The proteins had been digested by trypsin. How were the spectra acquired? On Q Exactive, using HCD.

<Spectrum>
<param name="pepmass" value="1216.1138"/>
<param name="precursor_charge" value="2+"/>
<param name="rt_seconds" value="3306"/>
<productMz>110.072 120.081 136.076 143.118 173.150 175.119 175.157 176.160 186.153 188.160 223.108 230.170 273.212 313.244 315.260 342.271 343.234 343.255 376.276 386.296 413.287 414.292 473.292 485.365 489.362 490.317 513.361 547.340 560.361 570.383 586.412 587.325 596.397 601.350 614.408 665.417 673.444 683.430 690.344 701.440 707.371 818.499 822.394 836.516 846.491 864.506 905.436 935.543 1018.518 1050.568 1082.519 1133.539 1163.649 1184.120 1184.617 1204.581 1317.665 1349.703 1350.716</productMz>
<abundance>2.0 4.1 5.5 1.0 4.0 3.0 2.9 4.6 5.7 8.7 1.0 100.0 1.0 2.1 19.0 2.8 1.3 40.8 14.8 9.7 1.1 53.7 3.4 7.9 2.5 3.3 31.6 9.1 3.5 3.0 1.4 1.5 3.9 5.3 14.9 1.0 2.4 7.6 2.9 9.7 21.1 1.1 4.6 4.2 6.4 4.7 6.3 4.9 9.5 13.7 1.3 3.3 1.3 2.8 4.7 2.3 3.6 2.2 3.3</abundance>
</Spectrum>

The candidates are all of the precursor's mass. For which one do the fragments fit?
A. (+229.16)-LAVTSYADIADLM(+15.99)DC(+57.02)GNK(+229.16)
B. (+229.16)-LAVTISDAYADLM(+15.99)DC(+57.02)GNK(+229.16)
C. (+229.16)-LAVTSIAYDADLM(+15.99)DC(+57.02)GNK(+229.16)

Choose A, (+229.16)-LAVTSYADIADLM(+15.99)DC(+57.02)GNK(+229.16).

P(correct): 99%
Matched peaks:
136.076,immonium Y
230.170,whole tag
315.260,a_1
343.255,b_1
376.276,y_1
386.296,a_2
414.292,b_2
473.292,y_2-17
485.365,a_3
490.317,y_2
513.361,b_3
547.340,y_3
586.412,a_4
596.397,b_4-18
614.408,b_4
673.444,a_5
683.430,b_5-18
690.344,y_4-17
701.440,b_5
707.371,y_4
822.394,y_5
846.491,b_6-18
864.506,b_6
905.436,y_6-64
935.543,b_7
1018.518,y_7-64
1050.568,b_8
1082.519,y_7
1163.649,b_9
1184.120,precursor-64^2+
1184.617,precursor-64^2+ isotope
1204.581,y_9-64
1317.665,y_10-64